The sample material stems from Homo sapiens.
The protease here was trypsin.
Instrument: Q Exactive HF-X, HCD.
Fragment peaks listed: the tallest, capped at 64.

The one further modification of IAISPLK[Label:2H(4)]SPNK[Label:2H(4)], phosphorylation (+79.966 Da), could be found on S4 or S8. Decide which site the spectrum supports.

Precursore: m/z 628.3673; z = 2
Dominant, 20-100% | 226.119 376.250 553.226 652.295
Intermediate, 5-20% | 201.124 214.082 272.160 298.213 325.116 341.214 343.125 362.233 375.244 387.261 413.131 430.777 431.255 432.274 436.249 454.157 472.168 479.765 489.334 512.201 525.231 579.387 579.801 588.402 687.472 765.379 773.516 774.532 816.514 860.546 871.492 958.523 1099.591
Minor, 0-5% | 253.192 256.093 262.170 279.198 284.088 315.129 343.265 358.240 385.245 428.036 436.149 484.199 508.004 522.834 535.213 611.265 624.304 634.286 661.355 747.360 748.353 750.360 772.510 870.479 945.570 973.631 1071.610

b4 at 385.245, y7²⁺ at 436.249 and y7 at 871.492: consistent with S8, not with S4. The residue carrying it is S8: IAISPLK[Label:2H(4)]S[Phospho]PNK[Label:2H(4)].

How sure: 0.99
Ions assigned:
y7: 871.492
y7-H3PO4: 773.516
y8-H3PO4: 860.546
y4-H3PO4: 431.255
y7²⁺: 436.249
y8²⁺: 479.765
y8: 958.523
y7-H3PO4²⁺: 387.261
y3: 362.233
b3: 298.213
y8-H3PO4²⁺: 430.777
int AIS: 272.160
y9: 1071.610
b4: 385.245
y9-H3PO4: 973.631
int PLK[Label:2H(4)]: 343.265
y10-H3PO4²⁺: 522.834
y5: 661.355